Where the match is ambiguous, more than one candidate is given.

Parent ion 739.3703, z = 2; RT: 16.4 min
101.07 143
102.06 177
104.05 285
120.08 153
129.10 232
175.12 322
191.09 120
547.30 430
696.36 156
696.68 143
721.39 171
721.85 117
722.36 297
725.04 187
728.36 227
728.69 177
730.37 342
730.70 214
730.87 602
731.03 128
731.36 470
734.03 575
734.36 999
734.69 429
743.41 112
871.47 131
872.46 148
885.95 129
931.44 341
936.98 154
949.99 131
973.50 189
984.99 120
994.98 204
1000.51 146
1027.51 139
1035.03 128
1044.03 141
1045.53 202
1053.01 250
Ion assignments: y(1) +R 175.12; y(4) +WSV 547.30; b(8) 931.44; a(1) 101.07; parent-H2O(2+) 730.37; parent-NH3(2+) 730.87; imm. F 120.08
Match: QAFAQRNDWSVR - possible

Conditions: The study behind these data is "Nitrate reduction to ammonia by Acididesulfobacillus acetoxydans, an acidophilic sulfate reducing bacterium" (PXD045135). The specimen is from Acididesulfobacillus acetoxydans. The sample: strain: DSM 29876; material: cells; medium: anoxic basal medium with glycerol and yeast extract; time: mid-exponential phase; treatment: sulfate as electron acceptor (20 mM sulfate). Proteolysis: trypsin. The spectra come from Orbitrap Exploris 480, and fragmentation was by HCD.